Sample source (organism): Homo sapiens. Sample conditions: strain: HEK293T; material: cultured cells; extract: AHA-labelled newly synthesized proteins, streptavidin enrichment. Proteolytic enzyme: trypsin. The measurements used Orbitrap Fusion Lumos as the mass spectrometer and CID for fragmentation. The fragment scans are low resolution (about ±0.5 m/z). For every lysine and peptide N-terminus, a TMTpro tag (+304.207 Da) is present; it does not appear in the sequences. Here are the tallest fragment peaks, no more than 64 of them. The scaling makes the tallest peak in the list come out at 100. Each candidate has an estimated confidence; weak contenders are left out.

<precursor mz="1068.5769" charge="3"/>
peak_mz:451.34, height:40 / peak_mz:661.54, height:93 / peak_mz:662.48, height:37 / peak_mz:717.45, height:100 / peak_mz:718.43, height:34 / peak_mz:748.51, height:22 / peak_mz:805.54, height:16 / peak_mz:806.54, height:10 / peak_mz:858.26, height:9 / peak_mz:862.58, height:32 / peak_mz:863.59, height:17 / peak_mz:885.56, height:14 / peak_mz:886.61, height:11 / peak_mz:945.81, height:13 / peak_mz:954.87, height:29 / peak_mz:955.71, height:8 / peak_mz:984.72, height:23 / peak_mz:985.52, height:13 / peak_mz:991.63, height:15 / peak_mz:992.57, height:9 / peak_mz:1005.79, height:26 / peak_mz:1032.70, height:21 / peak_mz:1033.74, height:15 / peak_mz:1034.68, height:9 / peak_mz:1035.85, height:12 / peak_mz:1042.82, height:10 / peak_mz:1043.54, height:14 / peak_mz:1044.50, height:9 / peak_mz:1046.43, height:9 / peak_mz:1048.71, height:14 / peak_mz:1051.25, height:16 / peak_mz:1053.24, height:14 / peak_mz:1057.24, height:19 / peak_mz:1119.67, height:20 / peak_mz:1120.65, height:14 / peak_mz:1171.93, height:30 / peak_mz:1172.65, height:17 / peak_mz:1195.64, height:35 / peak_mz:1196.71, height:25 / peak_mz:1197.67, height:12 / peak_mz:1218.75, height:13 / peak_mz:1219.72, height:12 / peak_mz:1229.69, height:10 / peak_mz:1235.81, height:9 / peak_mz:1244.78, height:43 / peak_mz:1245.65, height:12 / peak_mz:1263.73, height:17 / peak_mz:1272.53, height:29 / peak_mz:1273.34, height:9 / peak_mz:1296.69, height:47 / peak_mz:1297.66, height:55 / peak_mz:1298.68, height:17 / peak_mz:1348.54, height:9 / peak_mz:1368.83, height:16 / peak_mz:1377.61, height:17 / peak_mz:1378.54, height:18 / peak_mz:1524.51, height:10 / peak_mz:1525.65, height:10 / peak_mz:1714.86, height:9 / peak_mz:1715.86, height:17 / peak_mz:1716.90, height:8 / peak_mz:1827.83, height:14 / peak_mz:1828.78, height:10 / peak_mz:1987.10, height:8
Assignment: AGGAGVPAFYTPTGYGTLVQEGGSPIK (very strong, 99%)
PTMs: only the fixed ones; Chemical formula: C134[13C]14H229N31[15N]4O43; Theoretical neutral mass: 3202.7160 Da; Cleavages seen: 13 of 26; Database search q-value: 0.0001; Observed mass: 3202.709 Da; Order not shown by the fragments: A1-V6, P7-A8, Y10-T11, P12-Y15, G16-L18, P25-I26
Fragment assignments:
451.34  y1
661.54  y3
748.51  y4
805.54  y5
862.58  y6
991.63  y7
1119.67  y8
1218.75  y9
954.87  y16(2+)
717.45  b6
885.56  b8
1032.70  b9
1296.69  b11
1714.86  b15
858.26  b15(2+)
1043.54  b19(2+)
1171.93  b21(2+)
1272.53  b24(2+)
984.72  b18-18(2+)
1195.64  b10 or y20(2+)
662.48  y3 13C
718.43  b6 13C
806.54  y5 13C
863.59  y6 13C
992.57  y7 13C
1033.74  b9 13C
1120.65  y8 13C
1219.72  y9 13C